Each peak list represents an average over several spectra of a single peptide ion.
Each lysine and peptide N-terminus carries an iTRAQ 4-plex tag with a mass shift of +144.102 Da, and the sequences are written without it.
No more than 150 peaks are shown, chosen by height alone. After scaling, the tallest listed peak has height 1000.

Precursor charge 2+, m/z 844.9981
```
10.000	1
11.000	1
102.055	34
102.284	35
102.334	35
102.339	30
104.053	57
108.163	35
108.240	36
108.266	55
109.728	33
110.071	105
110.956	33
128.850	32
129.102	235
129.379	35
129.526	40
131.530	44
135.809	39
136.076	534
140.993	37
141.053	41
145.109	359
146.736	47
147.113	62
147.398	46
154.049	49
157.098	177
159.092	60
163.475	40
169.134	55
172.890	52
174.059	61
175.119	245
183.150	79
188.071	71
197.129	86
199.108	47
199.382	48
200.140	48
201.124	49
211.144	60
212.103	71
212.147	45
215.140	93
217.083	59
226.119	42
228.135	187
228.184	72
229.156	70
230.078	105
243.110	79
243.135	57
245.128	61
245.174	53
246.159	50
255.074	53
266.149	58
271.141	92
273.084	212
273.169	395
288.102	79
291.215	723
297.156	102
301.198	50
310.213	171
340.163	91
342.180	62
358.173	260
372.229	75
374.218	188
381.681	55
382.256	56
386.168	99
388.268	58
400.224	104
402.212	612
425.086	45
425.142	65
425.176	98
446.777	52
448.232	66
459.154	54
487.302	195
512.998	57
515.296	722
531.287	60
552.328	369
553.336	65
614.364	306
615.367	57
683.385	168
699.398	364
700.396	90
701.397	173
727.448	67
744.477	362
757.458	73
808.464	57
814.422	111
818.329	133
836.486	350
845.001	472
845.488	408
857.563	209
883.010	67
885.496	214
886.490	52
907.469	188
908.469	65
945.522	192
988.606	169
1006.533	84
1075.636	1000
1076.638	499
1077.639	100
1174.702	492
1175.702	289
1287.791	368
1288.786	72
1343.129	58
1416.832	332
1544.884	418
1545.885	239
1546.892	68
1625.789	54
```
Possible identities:
  QELVSMLPVLFLR 99%
Modifications: only the fixed ones; Formula: C76[13C]3H133N18[15N]O19S; Monoisotopic mass: 1687.9817 Da; Explained intensity: 52%; Residues whose order the peaks leave open: P8-L12
Peak assignments: 102.06 Imm-E; 104.05 Imm-M; 145.11 cleaved tag; 169.13 internal-PV-CO; 175.12 y1; 183.15 internal-LP-CO; 197.13 internal-PV; 211.14 internal-LP; 215.14 internal-EL-CO; 243.14 internal-EL; 245.13 internal-ML; 245.17 a1; 273.17 b1; 310.21 internal-LPV; 342.18 internal-MLP; 374.22 a2; 402.21 b2; 487.30 a3; 515.30 b3; 614.36 b4; 615.37 b4 isotope; 683.39 b5-H2O; 701.40 b5; 727.45 y6-NH3; 744.48 y6; 814.42 b6-H2O; 836.49 precursor-NH3++; 845.00 precursor++; 857.56 y7; 945.52 b7; 988.61 y8; 1075.64 y9; 1076.64 y9 isotope; 1077.64 y9 2nd isotope; 1174.70 y10; 1175.70 y10 isotope; 1287.79 y11; 1288.79 y11 isotope; 1416.83 y12

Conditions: The sample derives from Plasmodium falciparum. Fragmentation method: HCD.